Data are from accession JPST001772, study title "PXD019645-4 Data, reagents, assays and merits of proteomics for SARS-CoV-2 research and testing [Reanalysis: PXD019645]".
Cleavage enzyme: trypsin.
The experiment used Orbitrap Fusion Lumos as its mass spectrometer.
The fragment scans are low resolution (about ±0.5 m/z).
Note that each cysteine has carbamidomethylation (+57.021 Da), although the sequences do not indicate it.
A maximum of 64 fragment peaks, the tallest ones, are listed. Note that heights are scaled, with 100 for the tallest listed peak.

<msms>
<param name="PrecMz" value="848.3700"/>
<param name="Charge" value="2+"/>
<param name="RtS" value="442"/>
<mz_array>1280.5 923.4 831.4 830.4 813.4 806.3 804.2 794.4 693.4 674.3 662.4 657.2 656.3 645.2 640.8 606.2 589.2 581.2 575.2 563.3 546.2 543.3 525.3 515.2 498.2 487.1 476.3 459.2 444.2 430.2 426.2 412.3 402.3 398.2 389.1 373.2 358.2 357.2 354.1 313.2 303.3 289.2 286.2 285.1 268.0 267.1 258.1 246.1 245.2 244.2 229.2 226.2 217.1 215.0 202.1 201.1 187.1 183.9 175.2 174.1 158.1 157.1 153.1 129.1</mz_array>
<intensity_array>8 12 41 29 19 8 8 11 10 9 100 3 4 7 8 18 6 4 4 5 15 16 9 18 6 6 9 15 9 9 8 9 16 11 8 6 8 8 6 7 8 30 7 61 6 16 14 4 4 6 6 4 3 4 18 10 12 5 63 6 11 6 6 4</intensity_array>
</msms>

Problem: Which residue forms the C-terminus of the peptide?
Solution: Arginine (R).

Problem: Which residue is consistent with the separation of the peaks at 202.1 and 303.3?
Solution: A difference of 101.2 is observed; it matches threonine (T), residue mass 101.0.

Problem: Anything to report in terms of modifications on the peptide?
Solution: Nope.

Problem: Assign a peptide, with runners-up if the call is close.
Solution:
  NSTLPMEETSPCSSR: 0.99

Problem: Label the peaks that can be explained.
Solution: 175.2: y1 | 606.2: y5 | 693.4: y6 | 794.4: y7 | 923.4: y8 | 1280.5: y11 | 640.8: y11^2+ | 202.1: b2 | 303.3: b3 | 157.1: y1-H2O | 158.1: y1-NH3 | 244.2: y2-H2O | 589.2: y5-NH3 | 285.1: b3-H2O | 398.2: b4-H2O | 174.1: a2

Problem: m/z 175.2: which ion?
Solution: Peak at m/z 175.2, assigned y1: the last residue (R), charge 1+.

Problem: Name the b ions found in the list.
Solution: b2 and b3.

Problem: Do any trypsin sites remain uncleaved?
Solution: There are none.

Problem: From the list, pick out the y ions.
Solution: y1, y5, y6, y7, y8 and y11.